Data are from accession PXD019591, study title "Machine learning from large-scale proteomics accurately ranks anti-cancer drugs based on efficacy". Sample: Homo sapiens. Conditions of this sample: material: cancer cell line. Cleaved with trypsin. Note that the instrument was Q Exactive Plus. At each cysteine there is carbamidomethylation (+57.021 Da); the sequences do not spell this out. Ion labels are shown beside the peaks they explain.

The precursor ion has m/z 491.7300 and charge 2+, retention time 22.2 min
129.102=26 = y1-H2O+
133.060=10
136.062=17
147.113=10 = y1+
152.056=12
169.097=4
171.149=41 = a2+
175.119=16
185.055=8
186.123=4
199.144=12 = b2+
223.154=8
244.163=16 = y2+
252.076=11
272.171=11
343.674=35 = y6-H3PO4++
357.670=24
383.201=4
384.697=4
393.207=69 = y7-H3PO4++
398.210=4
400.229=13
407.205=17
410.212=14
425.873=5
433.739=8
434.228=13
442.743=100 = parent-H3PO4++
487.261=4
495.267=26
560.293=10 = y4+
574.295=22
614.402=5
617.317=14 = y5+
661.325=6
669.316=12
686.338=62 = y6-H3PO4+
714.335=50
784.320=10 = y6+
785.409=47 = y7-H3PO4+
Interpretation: VVS[+79.9663]GCRPK, probability 99%
Formula: C37H68N13O14PS; Theoretical neutral mass: 981.4467 Da; Cleavages seen: 5 of 7; Organism: Homo sapiens; Measured neutral mass: 981.445 Da; Order not shown by the fragments: C5-R6